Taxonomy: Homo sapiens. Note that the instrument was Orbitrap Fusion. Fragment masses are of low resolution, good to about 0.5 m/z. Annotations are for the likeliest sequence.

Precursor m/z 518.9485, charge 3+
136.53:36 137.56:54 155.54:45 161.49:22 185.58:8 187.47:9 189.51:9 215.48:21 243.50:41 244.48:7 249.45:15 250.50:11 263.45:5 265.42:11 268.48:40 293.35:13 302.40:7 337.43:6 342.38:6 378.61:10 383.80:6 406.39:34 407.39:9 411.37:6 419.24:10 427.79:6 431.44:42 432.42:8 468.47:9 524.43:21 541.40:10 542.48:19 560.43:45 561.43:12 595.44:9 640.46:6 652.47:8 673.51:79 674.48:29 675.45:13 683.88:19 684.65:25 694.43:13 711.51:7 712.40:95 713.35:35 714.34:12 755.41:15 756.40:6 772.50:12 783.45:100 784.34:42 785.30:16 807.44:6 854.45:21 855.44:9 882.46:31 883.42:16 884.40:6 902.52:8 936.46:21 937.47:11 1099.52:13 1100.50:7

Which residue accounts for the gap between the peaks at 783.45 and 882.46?
They sit 99.01 apart, and that matches valine (V) (residue mass 99.07).

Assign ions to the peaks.
268.48 = y_2, 431.44 = y_3, 560.43 = y_4, 673.51 = y_5, 337.43 = y_5++, 772.50 = y_6, 683.88 = y_11++, 302.40 = b_3, 468.47 = b_4, 712.40 = b_6, 783.45 = b_7, 882.46 = b_8, 542.48 = y_4-H2O, 694.43 = b_6-H2O, 432.42 = y_3 M+1, 561.43 = y_4 M+1, 674.48 = y_5 M+1, 713.35 = b_6 M+1, 784.34 = b_7 M+1, 883.42 = b_8 M+1

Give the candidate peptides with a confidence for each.
GMLR(+10)EDAVLEYLK(+8)
Confidence: secure, 99%

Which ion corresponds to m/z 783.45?
The ion b_7 accounts for m/z 783.45: the first 7 residues (GMLREDA), charge 1+.

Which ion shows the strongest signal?
The ion b_7 accounts for m/z 783.45: the first 7 residues (GMLREDA), charge 1+.

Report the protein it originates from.
Moesin (MSN, P26038), residues 181 to 193.

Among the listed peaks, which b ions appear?
b3, b4, b6, b7 and b8.